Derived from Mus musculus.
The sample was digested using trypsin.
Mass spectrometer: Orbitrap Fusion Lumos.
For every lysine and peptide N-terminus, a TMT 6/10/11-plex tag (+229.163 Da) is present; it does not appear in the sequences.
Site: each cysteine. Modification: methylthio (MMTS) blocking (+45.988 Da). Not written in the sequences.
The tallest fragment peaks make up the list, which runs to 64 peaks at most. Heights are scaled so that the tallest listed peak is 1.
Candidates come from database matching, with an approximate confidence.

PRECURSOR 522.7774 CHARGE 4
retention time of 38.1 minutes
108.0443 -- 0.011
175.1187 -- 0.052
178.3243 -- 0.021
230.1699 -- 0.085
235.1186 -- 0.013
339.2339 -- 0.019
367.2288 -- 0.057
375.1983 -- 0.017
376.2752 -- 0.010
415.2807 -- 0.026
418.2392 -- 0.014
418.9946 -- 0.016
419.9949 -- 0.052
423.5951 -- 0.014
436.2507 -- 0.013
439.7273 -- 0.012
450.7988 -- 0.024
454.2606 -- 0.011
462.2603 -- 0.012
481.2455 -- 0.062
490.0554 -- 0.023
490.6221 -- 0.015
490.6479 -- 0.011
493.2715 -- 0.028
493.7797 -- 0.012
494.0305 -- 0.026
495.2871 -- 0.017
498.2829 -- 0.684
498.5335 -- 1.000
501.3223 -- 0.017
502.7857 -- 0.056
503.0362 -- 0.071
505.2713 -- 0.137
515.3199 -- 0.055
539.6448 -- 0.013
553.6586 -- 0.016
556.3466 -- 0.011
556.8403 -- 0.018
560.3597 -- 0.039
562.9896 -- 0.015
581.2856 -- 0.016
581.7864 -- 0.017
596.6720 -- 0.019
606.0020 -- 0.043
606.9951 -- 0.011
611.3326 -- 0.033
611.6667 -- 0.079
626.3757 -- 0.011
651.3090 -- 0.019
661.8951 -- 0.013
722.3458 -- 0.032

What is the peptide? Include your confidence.
LKEAET[+79.9663]RAEFAER
Conf.: 99%
Next best: -

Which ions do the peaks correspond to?
y1 at 175.1187, intact tag at 230.1699, y3 at 375.1983, b3^2 at 415.2807, y7^2 at 439.7273, b4^2 at 450.7988, y8-H3PO4^2 at 481.2455, precursor-H3PO4^4 at 498.2829, precursor-H3PO4^4 M+1 at 498.5335, b5^2 at 515.3199, b6-H3PO4^2 at 556.8403, y10-H3PO4^2 at 581.2856, y10-H3PO4^2 M+1 at 581.7864, y5 at 651.3090, y6 at 722.3458

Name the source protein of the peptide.
Tropomyosin beta chain (Tpm2, P58774), residues 232 to 244; it is shared, with other genes numbering 4.

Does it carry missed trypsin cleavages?
missed=2; after K2 and R7.

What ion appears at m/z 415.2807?
Assignment for m/z 415.2807: b3^2, i.e. the first 3 residues (LKE), charge 2+.

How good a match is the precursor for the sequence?
The calculated value is m/z 522.7777, and the resulting error is -0.6 ppm.